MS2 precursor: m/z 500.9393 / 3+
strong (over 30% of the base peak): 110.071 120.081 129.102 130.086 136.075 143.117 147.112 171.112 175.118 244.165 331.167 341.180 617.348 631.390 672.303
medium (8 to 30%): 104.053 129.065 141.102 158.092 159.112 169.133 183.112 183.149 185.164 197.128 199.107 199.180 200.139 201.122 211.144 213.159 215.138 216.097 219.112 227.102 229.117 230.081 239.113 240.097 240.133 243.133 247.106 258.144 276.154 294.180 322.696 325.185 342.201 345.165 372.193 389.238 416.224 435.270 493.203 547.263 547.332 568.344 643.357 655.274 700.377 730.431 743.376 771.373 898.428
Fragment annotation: 147.112 [y1 +K], 276.154 [y2 +E], 389.238 [y3 +L], 617.348 [y5 +DL], 730.431 [y6 +L], 643.357 [y11^2], 700.377 [y12^2 +N], 216.097 [b2 +TN], 672.303 [b6], 771.373 [b7 +V], 129.102 [y1-H2O], 130.086 [y1-NH3], 258.144 [y2-H2O], 655.274 [b6-NH3], 743.376 [a7], 342.201 [internal LDL]
Candidate peptides:
1. TNDRGQVLDLLEK | 99%
Mods: none
Monoisotopic mass: 1499.7944 Da
Share of listed intensity explained: 30%
Source protein: GTPase IMAP family member 7-like (LOC115578034, A0A671XGK6)
Taxon: Sparus aurata
Precursor neutral mass: 1499.796 Da
Residues whose order the peaks leave open: D3-Q6, D9-L10

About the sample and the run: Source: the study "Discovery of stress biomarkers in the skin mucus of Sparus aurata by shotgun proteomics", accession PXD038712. Organism(s): Sparus aurata. Sample conditions: material: skin mucus; treatment: hypoxia. The peptides come from proteins digested with trypsin. Instrument used: Q Exactive.